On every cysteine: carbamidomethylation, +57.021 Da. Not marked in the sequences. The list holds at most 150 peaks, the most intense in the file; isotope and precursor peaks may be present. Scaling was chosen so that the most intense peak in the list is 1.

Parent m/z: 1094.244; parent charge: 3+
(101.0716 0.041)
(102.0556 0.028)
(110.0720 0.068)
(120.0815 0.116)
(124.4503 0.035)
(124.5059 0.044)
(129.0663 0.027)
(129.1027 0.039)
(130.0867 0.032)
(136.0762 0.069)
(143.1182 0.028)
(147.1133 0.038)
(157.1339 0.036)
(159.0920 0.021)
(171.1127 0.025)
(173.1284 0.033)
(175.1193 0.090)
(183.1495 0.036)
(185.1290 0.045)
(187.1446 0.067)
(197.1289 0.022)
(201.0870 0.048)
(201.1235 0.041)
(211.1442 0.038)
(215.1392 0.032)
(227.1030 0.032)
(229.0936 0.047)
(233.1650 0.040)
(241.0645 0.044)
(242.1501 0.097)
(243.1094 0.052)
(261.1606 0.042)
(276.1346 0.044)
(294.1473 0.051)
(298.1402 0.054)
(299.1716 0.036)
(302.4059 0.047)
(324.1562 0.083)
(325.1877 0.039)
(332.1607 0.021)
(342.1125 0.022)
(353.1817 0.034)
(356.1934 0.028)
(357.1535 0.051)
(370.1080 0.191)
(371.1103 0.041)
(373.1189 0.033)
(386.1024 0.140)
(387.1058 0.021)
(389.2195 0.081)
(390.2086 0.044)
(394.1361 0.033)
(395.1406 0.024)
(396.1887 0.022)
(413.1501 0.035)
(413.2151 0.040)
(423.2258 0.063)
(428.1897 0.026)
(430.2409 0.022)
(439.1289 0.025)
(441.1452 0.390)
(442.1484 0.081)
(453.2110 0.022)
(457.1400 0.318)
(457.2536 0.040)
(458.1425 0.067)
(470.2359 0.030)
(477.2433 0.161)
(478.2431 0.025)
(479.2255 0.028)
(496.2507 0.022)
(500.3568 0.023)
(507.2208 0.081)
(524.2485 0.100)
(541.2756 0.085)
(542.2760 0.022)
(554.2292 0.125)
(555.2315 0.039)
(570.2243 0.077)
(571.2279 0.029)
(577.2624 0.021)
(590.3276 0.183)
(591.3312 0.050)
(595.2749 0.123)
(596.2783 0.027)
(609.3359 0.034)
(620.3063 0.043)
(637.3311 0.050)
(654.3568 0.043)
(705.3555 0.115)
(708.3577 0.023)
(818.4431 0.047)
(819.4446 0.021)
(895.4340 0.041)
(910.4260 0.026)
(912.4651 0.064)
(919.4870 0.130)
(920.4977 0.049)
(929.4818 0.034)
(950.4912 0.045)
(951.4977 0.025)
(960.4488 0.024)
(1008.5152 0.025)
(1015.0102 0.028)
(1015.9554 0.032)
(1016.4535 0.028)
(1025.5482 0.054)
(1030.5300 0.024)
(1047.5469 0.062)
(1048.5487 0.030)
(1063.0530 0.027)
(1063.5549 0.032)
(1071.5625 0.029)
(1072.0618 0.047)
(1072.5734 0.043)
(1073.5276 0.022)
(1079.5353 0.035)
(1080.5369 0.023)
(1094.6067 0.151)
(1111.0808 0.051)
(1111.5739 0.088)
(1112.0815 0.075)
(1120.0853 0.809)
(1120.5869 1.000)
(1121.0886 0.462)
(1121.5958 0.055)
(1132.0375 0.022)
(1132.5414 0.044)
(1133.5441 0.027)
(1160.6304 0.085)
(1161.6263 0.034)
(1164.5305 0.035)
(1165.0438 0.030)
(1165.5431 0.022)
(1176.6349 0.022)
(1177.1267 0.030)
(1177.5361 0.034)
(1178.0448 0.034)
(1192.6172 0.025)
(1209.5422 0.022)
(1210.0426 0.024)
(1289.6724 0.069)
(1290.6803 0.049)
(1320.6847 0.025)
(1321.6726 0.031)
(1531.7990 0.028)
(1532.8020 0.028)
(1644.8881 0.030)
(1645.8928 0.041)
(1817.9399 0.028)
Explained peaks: 175.1193 -> y1 +R; 390.2086 -> y3 +TN; 477.2433 -> y4 +S; 590.3276 -> y5 +I; 705.3555 -> y6 +D; 353.1817 -> y6++; 818.4431 -> y7 +L; 919.4870 -> y8 +T; 1047.5469 -> y9 +Q; 1160.6304 -> y10 +L; 1289.6724 -> y11 +E; 1531.7990 -> y12 +K(+114.04); 1644.8881 -> y13 +L; 1071.5625 -> y18++; 1120.0853 -> y19++ +P; 1176.6349 -> y20++ +L; 185.1290 -> b2 +LA; 299.1716 -> b3 +N; 413.2151 -> b4 +N; 541.2756 -> b5 +Q; 654.3568 -> b6 +L; 929.4818 -> b8 +QF; 1063.0530 -> y18-NH3++; 1111.0808 -> y19-H2O++; 1111.5739 -> y19-NH3++; 396.1887 -> b4-NH3; 524.2485 -> b5-NH3; 637.3311 -> b6-NH3; 912.4651 -> b8-NH3; 1025.5482 -> b9-NH3; 157.1339 -> a2; 173.1284 -> int IS-CO; 183.1495 -> int LP-CO; 187.1446 -> int TL-CO; 197.1289 -> int TL-H2O; 201.1235 -> int IS; 211.1442 -> int LP; 215.1392 -> int TL; 227.1030 -> int PE; 229.0936 -> int NN; 233.1650 -> int FL-CO; 242.1501 -> int QL; 243.1094 -> int NQ; 261.1606 -> int FL; 276.1346 -> int QF; 324.1562 -> int PPE; 356.1934 -> int NQL; 357.1535 -> int NNQ; 389.2195 -> int LQF; 423.2258 -> int PPEV; 428.1897 -> int ANNQ; 470.2359 -> int NNQL; 595.2749 -> int PPEVGD; 101.0716 -> immonium Q; 102.0556 -> immonium E; 120.0815 -> immonium F; 478.2431 -> y4 13C; 542.2760 -> b5 13C; 591.3312 -> y5 13C; 596.2783 -> int PPEVGD 13C; 819.4446 -> y7 13C; 920.4977 -> y8 13C; 1048.5487 -> y9 13C; 1063.5549 -> y18-NH3++ 13C; 1072.0618 -> y18++ 13C; 1112.0815 -> y19-NH3++ 13C; 1120.5869 -> y19++ 13C; 1121.0886 -> y19++ 13C2; 1121.5958 -> y19++ 13C3; 1161.6263 -> y10 13C; 1177.1267 -> y20++ 13C; 1290.6803 -> y11 13C; 1532.8020 -> y12 13C; 1645.8928 -> y13 13C
Peptide matches:
1. LANNQLQFLPPEVGDLK(+114.04)ELQTLDISTNR | 99%
Chemical formula: C143H234N40O48 | Share of listed intensity explained: 62% | From protein: Leucine-rich repeat-containing protein 28 (LRRC28, Q86X40) | Protein positions: 118-145 | Protein's organism: Homo sapiens | Precursor neutral mass: 3279.710 Da

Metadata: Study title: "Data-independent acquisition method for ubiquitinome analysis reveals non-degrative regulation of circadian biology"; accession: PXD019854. This sample is of Homo sapiens origin. Recorded for this sample: strain: U2OS; material: cells; treatment: MG132 (proteasome inhibitor); dose: 10 µM; time: 4 h; medium: DMEM with 10% fetal bovine serum; extract: diGly (K-ε-GG) antibody enrichment; fraction: pool P2. The proteins were cleaved with trypsin. Instrument: Q Exactive, HCD.